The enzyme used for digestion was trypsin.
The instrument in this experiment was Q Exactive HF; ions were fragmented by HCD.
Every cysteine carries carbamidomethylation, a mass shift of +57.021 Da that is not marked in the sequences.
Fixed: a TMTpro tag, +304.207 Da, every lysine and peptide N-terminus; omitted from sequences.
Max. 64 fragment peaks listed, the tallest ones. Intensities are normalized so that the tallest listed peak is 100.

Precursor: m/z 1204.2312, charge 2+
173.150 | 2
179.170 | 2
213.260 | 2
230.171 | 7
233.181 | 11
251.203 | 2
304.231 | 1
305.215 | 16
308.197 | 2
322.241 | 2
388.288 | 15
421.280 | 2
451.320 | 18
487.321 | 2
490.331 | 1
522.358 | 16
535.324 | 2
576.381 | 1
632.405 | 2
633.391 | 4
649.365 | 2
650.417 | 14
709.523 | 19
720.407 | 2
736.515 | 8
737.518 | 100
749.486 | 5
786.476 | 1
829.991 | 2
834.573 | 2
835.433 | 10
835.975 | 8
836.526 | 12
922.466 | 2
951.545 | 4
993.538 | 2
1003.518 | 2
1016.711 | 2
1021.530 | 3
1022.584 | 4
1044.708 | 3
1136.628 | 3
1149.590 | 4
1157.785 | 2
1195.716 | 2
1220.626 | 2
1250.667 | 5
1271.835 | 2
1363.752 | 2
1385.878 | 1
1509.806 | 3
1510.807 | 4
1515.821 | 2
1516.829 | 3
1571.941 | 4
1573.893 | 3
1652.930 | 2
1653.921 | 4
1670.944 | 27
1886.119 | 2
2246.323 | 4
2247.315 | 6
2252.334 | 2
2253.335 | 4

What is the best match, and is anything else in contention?
KPPLLNNADSVQAK, probability 99%

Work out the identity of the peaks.
- 305.215: tag ion
- 308.197: int(PPL)
- 421.280: int(PPLL)
- 451.320: y1
- 522.358: y2
- 535.324: int(PPLLN)
- 632.405: y3-H2O
- 633.391: y3-NH3
- 649.365: int(PPLLNN)
- 650.417: y3
- 709.523: a1
- 737.518: b1
- 749.486: y4
- 786.476: b9^2
- 829.991: b10^2
- 834.573: b2
- 835.975: y13^2
- 836.526: y5
- 951.545: y6
- 1016.711: a4
- 1022.584: y7
- 1044.708: b4
- 1136.628: y8
- 1157.785: b5
- 1195.716: precursor-NH3^2
- 1250.667: y9
- 1271.835: b6
- 1363.752: y10
- 1385.878: b7
- 1571.941: b9
- 1573.893: y12
- 1652.930: y13-H2O
- 1653.921: y13-NH3
- 1670.944: y13
- 1886.119: b12